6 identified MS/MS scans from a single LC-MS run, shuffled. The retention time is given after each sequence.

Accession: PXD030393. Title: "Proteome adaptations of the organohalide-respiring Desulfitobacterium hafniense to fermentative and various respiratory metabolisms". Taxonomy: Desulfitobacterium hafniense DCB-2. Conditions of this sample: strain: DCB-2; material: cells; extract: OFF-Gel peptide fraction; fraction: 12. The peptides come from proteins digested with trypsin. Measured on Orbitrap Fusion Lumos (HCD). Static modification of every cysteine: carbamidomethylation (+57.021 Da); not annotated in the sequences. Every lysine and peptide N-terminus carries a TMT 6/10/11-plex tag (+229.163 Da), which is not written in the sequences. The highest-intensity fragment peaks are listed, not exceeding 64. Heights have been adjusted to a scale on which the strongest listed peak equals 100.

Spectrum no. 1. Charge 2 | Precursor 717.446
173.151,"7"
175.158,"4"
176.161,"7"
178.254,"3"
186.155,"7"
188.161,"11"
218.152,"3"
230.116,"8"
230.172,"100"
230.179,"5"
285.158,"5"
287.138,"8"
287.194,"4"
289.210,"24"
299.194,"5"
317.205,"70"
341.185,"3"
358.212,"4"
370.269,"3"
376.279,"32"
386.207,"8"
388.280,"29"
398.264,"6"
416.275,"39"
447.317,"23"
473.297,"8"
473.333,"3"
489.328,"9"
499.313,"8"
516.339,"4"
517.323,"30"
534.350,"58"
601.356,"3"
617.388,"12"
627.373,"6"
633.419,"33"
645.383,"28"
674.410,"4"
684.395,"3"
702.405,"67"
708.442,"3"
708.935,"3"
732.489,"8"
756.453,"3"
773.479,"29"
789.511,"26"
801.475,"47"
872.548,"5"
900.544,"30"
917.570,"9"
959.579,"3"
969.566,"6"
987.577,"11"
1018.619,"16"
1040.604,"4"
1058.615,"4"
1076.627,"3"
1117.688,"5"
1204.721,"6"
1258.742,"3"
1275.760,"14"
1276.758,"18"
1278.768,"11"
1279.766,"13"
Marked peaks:
| m/z | ion |
|---|---|
| 230.116 | int. TQ |
| 230.172 | cleaved tag |
| 285.158 | int. QGV |
| 287.138 | int. TQG |
| 289.210 | a1 |
| 317.205 | b1 |
| 376.279 | y1 |
| 386.207 | int. VTQG |
| 388.280 | a2 |
| 398.264 | b2-H2O |
| 416.275 | b2 |
| 447.317 | y2 |
| 489.328 | a3 |
| 499.313 | b3-H2O |
| 516.339 | y3-H2O |
| 517.323 | b3 |
| 534.350 | y3 |
| 617.388 | a4 |
| 627.373 | b4-H2O |
| 633.419 | y4 |
| 645.383 | b4 |
| 674.410 | a5 |
| 684.395 | b5-H2O |
| 702.405 | b5 |
| 708.442 | prec-H2O^2 |
| 708.935 | prec-NH3^2 |
| 732.489 | y5 |
| 773.479 | a6 |
| 789.511 | y6 |
| 801.475 | b6 |
| 872.548 | a7 |
| 900.544 | b7 |
| 917.570 | y7 |
| 959.579 | a8 |
| 969.566 | b8-H2O |
| 987.577 | b8 |
| 1018.619 | y8 |
| 1040.604 | b9-H2O |
| 1058.615 | b9 |
| 1117.688 | y9 |
What it could be:
1. SVTQGVVSAK	0.99
Eluted at 66.8 min

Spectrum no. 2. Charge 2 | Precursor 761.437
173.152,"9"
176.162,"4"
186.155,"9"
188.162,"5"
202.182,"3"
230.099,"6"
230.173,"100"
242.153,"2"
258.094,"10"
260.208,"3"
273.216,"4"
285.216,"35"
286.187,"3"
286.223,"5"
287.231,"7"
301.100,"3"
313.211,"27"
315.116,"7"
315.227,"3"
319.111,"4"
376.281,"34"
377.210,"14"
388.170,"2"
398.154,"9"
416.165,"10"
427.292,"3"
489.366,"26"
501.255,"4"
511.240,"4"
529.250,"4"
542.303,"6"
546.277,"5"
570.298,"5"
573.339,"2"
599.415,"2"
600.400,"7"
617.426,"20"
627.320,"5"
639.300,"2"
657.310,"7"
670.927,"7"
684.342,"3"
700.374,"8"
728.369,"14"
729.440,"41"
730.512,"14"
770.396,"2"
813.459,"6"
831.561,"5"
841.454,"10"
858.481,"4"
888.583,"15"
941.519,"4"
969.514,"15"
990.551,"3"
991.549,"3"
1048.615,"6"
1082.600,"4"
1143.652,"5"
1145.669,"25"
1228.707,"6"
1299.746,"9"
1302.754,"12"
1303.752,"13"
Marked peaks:
| m/z | ion |
|---|---|
| 230.173 | cleaved tag |
| 301.100 | int. CGT-H2O |
| 315.116 | int. PCG |
| 319.111 | int. CGT |
| 376.281 | y1 |
| 377.210 | b1 |
| 416.165 | int. PCGT |
| 489.366 | y2 |
| 529.250 | int. PCGTL |
| 570.298 | b3-CH4SO |
| 573.339 | y8^2 |
| 599.415 | y3-H2O |
| 600.400 | y3-NH3 |
| 617.426 | y3 |
| 627.320 | b4-CH4SO |
| 657.310 | int. PCGTLQ |
| 728.369 | b5-CH4SO |
| 729.440 | prec-CH4SO^2 |
| 730.512 | y4 |
| 831.561 | y5 |
| 841.454 | b6-CH4SO |
| 888.583 | y6 |
| 969.514 | b7-CH4SO |
| 1048.615 | y7 |
| 1082.600 | b8-CH4SO |
| 1145.669 | y8 |
What it could be:
1. M[+15.9949]PCGTLQLK	0.99
Eluted at 74.7 min

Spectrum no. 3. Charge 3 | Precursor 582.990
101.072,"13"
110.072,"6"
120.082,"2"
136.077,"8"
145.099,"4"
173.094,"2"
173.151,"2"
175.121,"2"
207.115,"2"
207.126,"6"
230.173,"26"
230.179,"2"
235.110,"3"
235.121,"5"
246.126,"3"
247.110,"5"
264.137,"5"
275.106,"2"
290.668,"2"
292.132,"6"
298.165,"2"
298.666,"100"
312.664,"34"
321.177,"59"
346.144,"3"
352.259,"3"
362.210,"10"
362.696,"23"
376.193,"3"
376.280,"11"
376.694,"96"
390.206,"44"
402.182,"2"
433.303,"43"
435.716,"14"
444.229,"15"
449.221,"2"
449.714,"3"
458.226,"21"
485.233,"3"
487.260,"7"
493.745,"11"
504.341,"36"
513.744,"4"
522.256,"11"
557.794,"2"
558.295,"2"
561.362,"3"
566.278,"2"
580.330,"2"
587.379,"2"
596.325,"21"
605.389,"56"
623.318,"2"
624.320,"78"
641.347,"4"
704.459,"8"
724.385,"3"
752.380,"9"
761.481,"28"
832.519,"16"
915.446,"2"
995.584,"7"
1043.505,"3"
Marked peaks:
| m/z | ion |
|---|---|
| 101.072 | imm Q |
| 110.072 | imm H |
| 136.077 | imm Y |
| 145.099 | int. TA-CO |
| 173.094 | int. TA |
| 207.115 | int. YA-CO |
| 207.126 | int. PH-CO |
| 230.173 | cleaved tag |
| 235.110 | int. YA |
| 235.121 | int. PH |
| 264.137 | int. QY-CO |
| 292.132 | int. QY |
| 312.664 | b3^2 |
| 362.210 | a1 |
| 376.280 | y1 |
| 376.694 | b4^2 |
| 390.206 | b1 |
| 433.303 | y2 |
| 449.221 | b5-H2O^2 |
| 449.714 | b5-NH3^2 |
| 458.226 | b5^2 |
| 485.233 | b6-NH3^2 |
| 487.260 | b2 |
| 493.745 | b6^2 |
| 504.341 | y3 |
| 513.744 | b7-NH3^2 |
| 522.256 | b7^2 |
| 587.379 | y4-H2O |
| 596.325 | a3 |
| 605.389 | y4 |
| 624.320 | b3 |
| 704.459 | y5 |
| 724.385 | a4 |
| 752.380 | b4 |
| 761.481 | y6 |
| 832.519 | y7 |
| 915.446 | b5 |
| 995.584 | y8 |
| 1043.505 | b7 |
What it could be:
1. CPHQYAGVTAGK	0.99
Eluted at 57.2 min

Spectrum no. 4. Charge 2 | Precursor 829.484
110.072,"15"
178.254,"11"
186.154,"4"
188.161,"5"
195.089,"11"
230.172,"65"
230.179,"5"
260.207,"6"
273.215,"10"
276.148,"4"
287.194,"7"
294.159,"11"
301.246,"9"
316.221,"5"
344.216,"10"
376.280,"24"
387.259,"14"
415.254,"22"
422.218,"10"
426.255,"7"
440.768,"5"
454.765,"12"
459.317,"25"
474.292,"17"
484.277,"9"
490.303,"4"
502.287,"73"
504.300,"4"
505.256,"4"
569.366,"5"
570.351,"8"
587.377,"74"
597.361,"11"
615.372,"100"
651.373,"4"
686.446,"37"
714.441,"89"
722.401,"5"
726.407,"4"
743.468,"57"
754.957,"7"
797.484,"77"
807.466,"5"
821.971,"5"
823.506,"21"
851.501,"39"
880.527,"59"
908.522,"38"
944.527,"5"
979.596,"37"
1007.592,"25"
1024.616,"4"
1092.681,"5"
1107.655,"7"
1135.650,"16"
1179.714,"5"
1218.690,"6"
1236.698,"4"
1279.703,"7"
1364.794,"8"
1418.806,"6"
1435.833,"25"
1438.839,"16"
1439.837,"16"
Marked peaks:
| m/z | ion |
|---|---|
| 110.072 | imm H |
| 195.089 | int. HG |
| 230.172 | cleaved tag |
| 287.194 | b1 |
| 294.159 | int. VHG |
| 316.221 | a2 |
| 344.216 | b2 |
| 376.280 | y1 |
| 387.259 | a3 |
| 415.254 | b3 |
| 422.218 | int. HGVQ |
| 426.255 | b7^2 |
| 454.765 | b8^2 |
| 459.317 | y2-CH4SO |
| 474.292 | a4 |
| 484.277 | b4-H2O |
| 502.287 | b4 |
| 504.300 | b9^2 |
| 587.377 | a5 |
| 597.361 | b5-H2O |
| 615.372 | b5 |
| 651.373 | y3 |
| 686.446 | a6 |
| 714.441 | b6 |
| 743.468 | y5-CH4SO |
| 797.484 | prec-CH4SO^2 |
| 807.466 | y5 |
| 823.506 | a7 |
| 851.501 | b7 |
| 880.527 | a8 |
| 908.522 | b8 |
| 944.527 | y6 |
| 979.596 | a9 |
| 1007.592 | b9 |
| 1092.681 | y8-CH4SO |
| 1107.655 | a10 |
| 1135.650 | b10 |
| 1179.714 | y9-CH4SO |
| 1218.690 | b11-CH4SO |
What it could be:
1. GGASLVHGVQM[+15.9949]K	0.99
Eluted at 61.3 min

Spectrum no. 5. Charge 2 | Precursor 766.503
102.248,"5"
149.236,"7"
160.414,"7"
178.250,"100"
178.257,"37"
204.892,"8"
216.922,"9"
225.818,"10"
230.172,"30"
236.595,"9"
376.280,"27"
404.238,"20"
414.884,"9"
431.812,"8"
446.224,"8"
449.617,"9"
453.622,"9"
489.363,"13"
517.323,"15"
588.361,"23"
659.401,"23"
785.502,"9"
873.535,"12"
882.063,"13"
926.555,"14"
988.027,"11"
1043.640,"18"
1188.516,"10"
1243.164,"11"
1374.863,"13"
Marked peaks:
| m/z | ion |
|---|---|
| 230.172 | cleaved tag |
| 376.280 | y1 |
| 404.238 | b2 |
| 489.363 | y2 |
| 517.323 | b3 |
| 588.361 | b4 |
| 659.401 | b5 |
| 873.535 | b7 |
| 926.555 | b8-H2O |
| 1043.640 | b9 |
What it could be:
1. SSIAALTAVLK	0.99
Eluted at 109.9 min

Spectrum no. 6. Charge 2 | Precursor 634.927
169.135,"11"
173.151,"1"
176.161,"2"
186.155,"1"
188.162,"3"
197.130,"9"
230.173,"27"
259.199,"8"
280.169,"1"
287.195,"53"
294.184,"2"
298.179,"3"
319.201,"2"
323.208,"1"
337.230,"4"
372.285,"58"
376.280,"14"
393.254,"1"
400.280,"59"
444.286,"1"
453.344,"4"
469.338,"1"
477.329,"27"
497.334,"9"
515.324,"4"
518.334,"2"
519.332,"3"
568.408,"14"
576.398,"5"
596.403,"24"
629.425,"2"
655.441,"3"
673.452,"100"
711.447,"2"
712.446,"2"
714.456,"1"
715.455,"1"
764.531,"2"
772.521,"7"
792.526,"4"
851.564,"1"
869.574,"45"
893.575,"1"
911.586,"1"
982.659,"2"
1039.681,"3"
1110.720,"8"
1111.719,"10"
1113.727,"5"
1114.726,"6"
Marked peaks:
| m/z | ion |
|---|---|
| 169.135 | int. PV-CO |
| 197.130 | int. PV |
| 230.173 | cleaved tag |
| 259.199 | a1 |
| 280.169 | int. PVT-H2O |
| 287.195 | b1 |
| 294.184 | int. PVP |
| 298.179 | int. PVT |
| 337.230 | y4^2 |
| 372.285 | a2 |
| 376.280 | y1 |
| 393.254 | int. PVPV |
| 400.280 | b2 |
| 469.338 | a3 |
| 477.329 | y2 |
| 497.334 | b3 |
| 568.408 | a4 |
| 576.398 | y3 |
| 596.403 | b4 |
| 655.441 | y4-H2O |
| 673.452 | y4 |
| 764.531 | a6 |
| 772.521 | y5 |
| 792.526 | b6 |
| 851.564 | y6-H2O |
| 869.574 | y6 |
| 893.575 | b7 |
| 982.659 | y7 |
What it could be:
1. GIPVPVTK	0.99
Eluted at 84.7 min